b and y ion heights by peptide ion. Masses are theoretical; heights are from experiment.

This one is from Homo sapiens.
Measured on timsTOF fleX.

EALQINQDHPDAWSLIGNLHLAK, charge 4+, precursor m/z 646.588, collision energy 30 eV
331.234 ... 153 y3
442.230 ... 673 b4
468.293 ... 631 y4
533.324 ... 500 y10++
581.377 ... 347 y5
626.364 ... 465 y11++
695.420 ... 291 y6
752.441 ... 999 y7
836.452 ... 173 y15++
865.525 ... 513 y8
912.442 ... 333 b8
978.609 ... 569 y9
1065.641 ... 368 y10

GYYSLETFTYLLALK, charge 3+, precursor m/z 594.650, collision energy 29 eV
331.234 ... 274 y3
384.155 ... 744 b3
444.318 ... 735 y4
535.318 ... 999 y9++
557.402 ... 568 y5
584.271 ... 500 b5
720.465 ... 725 y6
814.362 ... 441 b7
821.513 ... 421 y7
961.430 ... 206 b8
968.582 ... 735 y8
1069.629 ... 744 y9

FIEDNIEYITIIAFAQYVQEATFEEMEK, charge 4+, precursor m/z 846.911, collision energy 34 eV
390.202 ... 306 b3
536.238 ... 264 y4
665.281 ... 505 y5
670.806 ... 605 y11++
732.356 ... 335 b6
752.337 ... 347 y12++
812.349 ... 370 y6
816.367 ... 400 y13++
851.885 ... 400 y14++
861.399 ... 582 b7
913.397 ... 746 y7
925.419 ... 999 y15++
960.938 ... 411 y16++
984.434 ... 335 y8
1017.480 ... 135 y17++
1024.462 ... 118 b8
1113.477 ... 141 y9
1137.546 ... 300 b9
1238.594 ... 270 b10
1241.535 ... 200 y10
1340.604 ... 329 y11
1351.678 ... 359 b11
1503.667 ... 388 y12

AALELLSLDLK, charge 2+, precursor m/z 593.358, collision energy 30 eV
488.308 ... 217 y4
575.340 ... 306 y5
688.424 ... 999 y6
801.508 ... 720 y7
930.551 ... 204 y8
1043.635 ... 170 y9

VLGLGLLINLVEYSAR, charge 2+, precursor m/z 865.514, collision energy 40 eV
383.265 ... 227 b4
440.287 ... 999 b5
496.251 ... 512 y4
553.371 ... 781 b6
625.294 ... 571 y5
666.455 ... 470 b7
724.362 ... 588 y6
779.539 ... 470 b8
837.446 ... 210 y7
893.582 ... 428 b9
951.489 ... 764 y8
1006.666 ... 839 b10
1064.573 ... 92 y9
1177.658 ... 369 y10
1347.763 ... 512 y12

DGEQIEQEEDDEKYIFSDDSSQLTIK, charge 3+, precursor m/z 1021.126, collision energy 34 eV
260.197 ... 843 y2
361.245 ... 469 y3
430.157 ... 619 b4
474.329 ... 999 y4
543.241 ... 462 b5
602.387 ... 415 y5
672.284 ... 720 b6
689.419 ... 68 y6
773.313 ... 972 b13++
800.342 ... 245 b7
854.845 ... 401 b14++
891.478 ... 116 y8
911.387 ... 809 b15++
929.385 ... 217 b8
984.921 ... 646 b16++
1006.505 ... 387 y9
1028.437 ... 421 b17++
1085.950 ... 646 b18++
1093.537 ... 238 y10
1173.454 ... 231 b10
1240.606 ... 394 y11
1294.525 ... 415 b22++

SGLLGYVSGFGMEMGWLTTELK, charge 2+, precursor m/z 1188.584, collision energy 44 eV
258.145 ... 662 b3
389.239 ... 819 y3
428.250 ... 528 b5
490.287 ... 662 y4
591.314 ... 528 b6
591.335 ... 662 y5
690.382 ... 494 b7
704.419 ... 281 y6
777.414 ... 674 b8
834.436 ... 494 b9
890.498 ... 247 y7
947.520 ... 618 y8
981.504 ... 640 b10
1038.526 ... 999 b11
1078.560 ... 651 y9
1207.603 ... 943 y10
1298.609 ... 517 b13
1338.643 ... 123 y11
1395.665 ... 270 y12
1429.649 ... 303 b14

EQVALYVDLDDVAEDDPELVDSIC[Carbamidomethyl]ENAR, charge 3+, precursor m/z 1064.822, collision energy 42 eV
258.108 ... 598 b2
489.242 ... 646 y4
532.245 ... 999 y9++
541.298 ... 264 b5
588.788 ... 823 y10++
649.272 ... 823 y5
701.835 ... 725 y12++
762.356 ... 911 y6
803.430 ... 480 b7
849.388 ... 313 y7
918.457 ... 881 b8
964.415 ... 500 y8
966.436 ... 480 y17++
1031.541 ... 343 b9
1063.484 ... 725 y9
1245.053 ... 735 y22++
1360.663 ... 333 b12